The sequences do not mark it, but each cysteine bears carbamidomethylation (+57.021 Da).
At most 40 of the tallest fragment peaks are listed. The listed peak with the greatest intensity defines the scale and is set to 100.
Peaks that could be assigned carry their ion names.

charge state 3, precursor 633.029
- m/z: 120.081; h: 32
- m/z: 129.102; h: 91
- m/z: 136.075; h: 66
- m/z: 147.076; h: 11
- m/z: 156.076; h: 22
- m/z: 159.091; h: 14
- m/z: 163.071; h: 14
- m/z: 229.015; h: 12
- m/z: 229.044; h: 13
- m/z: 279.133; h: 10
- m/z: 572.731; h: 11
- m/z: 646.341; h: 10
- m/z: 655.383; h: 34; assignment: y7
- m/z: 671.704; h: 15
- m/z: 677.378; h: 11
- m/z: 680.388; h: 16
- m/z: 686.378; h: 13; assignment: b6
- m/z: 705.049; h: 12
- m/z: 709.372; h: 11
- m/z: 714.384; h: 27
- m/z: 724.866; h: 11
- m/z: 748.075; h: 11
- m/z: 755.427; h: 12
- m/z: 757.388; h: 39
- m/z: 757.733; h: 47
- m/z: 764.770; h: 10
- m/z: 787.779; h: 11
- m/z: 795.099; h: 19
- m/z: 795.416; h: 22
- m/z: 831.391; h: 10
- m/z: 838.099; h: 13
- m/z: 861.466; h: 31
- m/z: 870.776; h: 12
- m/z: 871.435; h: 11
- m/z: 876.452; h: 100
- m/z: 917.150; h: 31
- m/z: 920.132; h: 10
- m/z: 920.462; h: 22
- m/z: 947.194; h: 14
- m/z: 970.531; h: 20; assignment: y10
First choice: KEDLSIKISDLGGGVPLR, possible

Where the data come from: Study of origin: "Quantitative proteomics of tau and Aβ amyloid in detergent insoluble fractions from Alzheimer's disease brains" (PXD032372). Derived from Homo sapiens. Sample conditions: material: frontal cortex; clinical group: Alzheimer's disease. The proteins underwent Lys-N digestion. How were the spectra acquired? On Orbitrap Eclipse, using HCD.